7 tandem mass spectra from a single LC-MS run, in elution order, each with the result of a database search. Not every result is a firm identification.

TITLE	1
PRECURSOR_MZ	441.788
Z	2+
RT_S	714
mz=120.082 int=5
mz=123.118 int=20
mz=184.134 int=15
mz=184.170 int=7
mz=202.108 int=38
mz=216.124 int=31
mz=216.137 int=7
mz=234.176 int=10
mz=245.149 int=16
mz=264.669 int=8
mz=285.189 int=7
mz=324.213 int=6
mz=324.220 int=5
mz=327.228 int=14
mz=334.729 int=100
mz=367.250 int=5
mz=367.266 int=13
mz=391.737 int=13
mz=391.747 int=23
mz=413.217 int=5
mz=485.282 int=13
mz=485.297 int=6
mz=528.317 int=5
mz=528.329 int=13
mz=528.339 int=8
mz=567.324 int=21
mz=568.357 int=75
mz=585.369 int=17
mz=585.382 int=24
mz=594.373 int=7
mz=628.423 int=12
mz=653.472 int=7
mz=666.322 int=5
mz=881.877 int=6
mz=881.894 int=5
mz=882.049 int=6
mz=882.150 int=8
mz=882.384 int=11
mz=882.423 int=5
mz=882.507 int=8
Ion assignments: -
Shortlist: unknown

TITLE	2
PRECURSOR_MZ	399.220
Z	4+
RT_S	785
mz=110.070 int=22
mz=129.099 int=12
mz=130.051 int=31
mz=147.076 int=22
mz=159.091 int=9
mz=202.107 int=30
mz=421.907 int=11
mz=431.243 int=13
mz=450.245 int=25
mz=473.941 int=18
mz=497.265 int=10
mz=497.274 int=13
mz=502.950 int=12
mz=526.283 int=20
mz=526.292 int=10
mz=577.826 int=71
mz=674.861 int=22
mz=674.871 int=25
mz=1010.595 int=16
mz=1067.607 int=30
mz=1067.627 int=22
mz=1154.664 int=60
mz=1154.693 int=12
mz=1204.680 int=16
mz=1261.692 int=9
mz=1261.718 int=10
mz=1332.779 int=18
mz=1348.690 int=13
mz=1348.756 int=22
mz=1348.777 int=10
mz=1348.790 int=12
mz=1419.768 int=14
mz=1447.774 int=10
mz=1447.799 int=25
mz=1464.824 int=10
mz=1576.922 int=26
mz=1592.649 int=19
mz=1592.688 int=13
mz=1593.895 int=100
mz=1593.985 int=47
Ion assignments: 147.076 y1+ +Q; 502.950 y13+++; 1154.664 b10+; 577.826 b10++; 431.243 b11+++ +H; 674.861 b12++ +G; 450.245 b12+++; 1447.799 b13+ +V; 130.051 y1-NH3+; 110.070 immonium H; 159.091 immonium W
Shortlist:
#1 SGVIRRLWADHGVQ, fairly high
Modified residues: none
Taxon: Homo sapiens

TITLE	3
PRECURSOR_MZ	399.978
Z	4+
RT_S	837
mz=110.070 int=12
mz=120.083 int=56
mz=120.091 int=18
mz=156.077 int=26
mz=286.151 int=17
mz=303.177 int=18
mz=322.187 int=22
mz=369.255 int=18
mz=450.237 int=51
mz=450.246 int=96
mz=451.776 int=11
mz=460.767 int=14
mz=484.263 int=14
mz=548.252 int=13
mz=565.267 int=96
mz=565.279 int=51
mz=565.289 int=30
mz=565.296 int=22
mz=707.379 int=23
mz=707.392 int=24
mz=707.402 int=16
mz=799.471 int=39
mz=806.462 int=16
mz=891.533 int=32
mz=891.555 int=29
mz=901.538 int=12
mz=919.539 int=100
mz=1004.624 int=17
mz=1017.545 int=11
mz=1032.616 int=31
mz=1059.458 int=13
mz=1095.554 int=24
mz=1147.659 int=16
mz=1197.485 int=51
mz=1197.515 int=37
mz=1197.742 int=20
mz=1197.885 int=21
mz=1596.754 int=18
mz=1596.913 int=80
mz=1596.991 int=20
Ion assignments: 322.187 y2+ +RF; 450.246 y3+ +Q; 565.267 y4+ +D; 369.255 b3+ +LVR; 919.539 b8+; 1032.616 b9+ +L; 1147.659 b10+ +D; 548.252 y4-NH3+; 901.538 b8-H2O+; 707.402 b12-H2O++; 1004.624 a9+; 120.083 immonium F
Shortlist:
#1 LVRKTSSFLDQRF, fairly high
Modified residues: none
Taxon: Homo sapiens

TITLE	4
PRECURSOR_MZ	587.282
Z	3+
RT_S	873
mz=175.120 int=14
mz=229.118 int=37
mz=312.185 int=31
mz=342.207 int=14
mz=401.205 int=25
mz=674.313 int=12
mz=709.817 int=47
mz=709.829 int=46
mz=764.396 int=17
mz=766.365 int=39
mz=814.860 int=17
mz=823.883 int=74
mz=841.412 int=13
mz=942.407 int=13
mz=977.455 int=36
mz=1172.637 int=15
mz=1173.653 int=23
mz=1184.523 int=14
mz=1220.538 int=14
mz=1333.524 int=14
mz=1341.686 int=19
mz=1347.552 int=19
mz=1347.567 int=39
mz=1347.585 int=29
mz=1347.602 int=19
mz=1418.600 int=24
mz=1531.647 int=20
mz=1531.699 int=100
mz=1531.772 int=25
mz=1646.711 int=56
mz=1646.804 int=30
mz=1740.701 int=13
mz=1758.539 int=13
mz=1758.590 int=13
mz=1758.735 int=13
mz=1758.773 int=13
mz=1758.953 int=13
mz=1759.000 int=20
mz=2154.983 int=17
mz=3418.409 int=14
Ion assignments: 175.120 y1+ +R; 1184.523 y9+; 1347.585 y10+ +Y; 1418.600 y11+ +A; 709.817 y11++; 1531.699 y12+ +L; 766.365 y12++; 1646.711 y13+ +D; 823.883 y13++; 229.118 b2+ +ID; 342.207 b3+ +L; 814.860 y13-H2O++
Shortlist:
#1 IDLAYGRWDDNEHR, fairly high
Modified residues: none
Taxon: Homo sapiens

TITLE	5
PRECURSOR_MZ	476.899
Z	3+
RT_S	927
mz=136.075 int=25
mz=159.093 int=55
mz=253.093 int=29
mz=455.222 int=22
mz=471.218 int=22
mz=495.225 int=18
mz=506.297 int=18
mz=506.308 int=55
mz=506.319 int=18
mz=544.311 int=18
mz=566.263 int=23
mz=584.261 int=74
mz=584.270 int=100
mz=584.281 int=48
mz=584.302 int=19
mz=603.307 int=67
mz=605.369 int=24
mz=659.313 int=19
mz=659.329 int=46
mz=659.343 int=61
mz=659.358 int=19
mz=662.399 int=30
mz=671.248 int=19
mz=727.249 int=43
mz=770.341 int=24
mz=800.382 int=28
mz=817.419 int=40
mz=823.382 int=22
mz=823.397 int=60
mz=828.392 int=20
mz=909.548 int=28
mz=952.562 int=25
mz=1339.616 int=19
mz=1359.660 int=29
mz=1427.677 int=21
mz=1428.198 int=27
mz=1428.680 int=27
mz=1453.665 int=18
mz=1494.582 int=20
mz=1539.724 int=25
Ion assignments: 455.222 y4+; 584.270 y5+ +E; 770.341 y6+ +W; 544.311 b5+; 659.329 b6+ +D; 1339.616 b11+; 566.263 y5-H2O+; 828.392 b7-NH3+; 471.218 p-NH3+++; 159.093 immonium W
Shortlist:
#1 KSLTNDWEDHLA, fairly high
Modified residues: none

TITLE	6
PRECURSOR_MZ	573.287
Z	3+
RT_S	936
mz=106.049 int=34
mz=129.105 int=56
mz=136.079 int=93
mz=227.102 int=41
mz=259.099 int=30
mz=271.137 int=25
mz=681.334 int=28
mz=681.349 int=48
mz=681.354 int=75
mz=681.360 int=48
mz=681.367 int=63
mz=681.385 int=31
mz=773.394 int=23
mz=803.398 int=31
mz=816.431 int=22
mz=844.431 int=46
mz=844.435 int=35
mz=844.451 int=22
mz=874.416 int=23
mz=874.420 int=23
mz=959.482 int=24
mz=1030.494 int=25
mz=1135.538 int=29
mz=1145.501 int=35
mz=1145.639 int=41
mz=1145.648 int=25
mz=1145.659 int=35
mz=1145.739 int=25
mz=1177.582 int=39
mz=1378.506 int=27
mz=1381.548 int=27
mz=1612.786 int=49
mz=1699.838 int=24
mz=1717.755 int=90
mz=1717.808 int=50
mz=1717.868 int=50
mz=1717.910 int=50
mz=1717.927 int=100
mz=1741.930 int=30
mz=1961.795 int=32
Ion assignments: 106.049 y1+ +S; 874.416 y8+; 681.360 b5+; 844.431 b6+ +Y; 1030.494 b8+ +AD; 1612.786 b13+; 816.431 a6+
Shortlist:
#1 KEFIYYADVKEPES, fairly high
Modified residues: none
Taxon: Homo sapiens

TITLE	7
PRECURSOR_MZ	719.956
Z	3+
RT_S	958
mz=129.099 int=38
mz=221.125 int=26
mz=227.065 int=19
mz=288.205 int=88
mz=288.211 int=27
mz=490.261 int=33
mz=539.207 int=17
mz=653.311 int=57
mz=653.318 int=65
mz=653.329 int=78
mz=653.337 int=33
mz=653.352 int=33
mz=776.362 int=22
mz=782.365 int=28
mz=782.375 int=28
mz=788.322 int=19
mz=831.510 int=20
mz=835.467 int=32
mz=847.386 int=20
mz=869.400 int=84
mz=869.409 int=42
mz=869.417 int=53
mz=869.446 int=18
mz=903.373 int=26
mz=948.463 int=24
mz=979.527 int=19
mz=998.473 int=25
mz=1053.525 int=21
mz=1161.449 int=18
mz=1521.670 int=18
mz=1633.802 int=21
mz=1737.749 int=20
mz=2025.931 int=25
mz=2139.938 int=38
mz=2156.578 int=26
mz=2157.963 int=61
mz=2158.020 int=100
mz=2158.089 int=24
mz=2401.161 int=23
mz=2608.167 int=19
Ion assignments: 288.205 y2+ +IR; 490.261 y4+ +SD; 653.329 y5+ +Y; 782.365 y6+ +E; 869.400 y7+ +S; 788.322 b8+; 1161.449 b11+ +EDE
Shortlist:
#1 GPSGSSEWEDEQSEYSDIR, fairly high
Modified residues: none
Taxon: Homo sapiens

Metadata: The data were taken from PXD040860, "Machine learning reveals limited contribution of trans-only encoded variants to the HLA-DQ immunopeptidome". Taxon: Homo sapiens. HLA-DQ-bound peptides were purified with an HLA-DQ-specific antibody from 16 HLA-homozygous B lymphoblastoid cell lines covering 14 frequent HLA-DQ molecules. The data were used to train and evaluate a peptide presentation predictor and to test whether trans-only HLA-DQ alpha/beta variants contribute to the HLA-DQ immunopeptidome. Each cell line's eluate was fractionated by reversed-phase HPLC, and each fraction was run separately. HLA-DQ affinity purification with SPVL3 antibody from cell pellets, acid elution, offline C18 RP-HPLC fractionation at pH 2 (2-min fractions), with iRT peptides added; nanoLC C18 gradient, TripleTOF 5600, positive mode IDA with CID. No protease was used to prepare these peptides. For these measurements the instrument was TripleTOF 5600.